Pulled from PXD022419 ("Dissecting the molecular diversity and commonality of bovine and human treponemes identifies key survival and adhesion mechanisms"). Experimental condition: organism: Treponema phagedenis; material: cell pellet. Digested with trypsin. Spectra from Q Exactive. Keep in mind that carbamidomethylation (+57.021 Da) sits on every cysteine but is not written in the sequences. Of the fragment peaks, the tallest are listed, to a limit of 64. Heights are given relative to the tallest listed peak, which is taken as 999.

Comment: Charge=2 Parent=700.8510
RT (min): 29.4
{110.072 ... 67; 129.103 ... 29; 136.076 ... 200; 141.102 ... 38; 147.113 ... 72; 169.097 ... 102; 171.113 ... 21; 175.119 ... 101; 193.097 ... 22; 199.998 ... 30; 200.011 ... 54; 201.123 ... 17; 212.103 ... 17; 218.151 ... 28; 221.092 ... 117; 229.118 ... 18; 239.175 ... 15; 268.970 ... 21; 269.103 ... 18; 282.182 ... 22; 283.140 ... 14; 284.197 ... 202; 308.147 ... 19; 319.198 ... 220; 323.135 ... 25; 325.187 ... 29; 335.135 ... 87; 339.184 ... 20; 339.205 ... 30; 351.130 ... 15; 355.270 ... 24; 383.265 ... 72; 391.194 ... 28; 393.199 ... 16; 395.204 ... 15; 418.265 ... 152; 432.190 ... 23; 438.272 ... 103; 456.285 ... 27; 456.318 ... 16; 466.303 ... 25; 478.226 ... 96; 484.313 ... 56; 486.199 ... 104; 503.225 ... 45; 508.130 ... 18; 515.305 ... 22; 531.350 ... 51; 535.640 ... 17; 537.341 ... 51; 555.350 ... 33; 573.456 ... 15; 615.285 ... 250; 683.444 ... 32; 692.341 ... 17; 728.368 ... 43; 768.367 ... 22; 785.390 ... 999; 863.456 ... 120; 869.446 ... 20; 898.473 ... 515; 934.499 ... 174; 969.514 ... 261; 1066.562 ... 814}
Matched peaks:
- y1 +R, 175.119
- y3 +SE, 391.194
- y4 +S, 478.226
- y5 +H, 615.285
- y6 +L, 728.368
- y7 +G, 785.390
- y7(2+), 393.199
- y8 +I, 898.473
- y9 +A, 969.514
- y10 +P, 1066.562
- b2 +YG, 221.092
- b3 +N, 335.135
- b4 +P, 432.190
- b5 +A, 503.225
- y7-NH3, 768.367
- b5-NH3, 486.199
- a2, 193.097
- p-NH3(2+), 692.341
- internal-PA-CO, 141.102
- internal-PA, 169.097
- internal-IG, 171.113
- internal-NP, 212.103
- internal-PAI, 282.182
- internal-NPA, 283.140
- internal-IGL, 284.197
- internal-PAIG, 339.205
- internal-GLHS, 395.204
- imm H, 110.072
- imm Y, 136.076
Candidate: YGNPAIGLHSSER (high)
Mods: none | Molecular formula: C60H93N19O20 | Calculated monoisotopic mass: 1399.6844 Da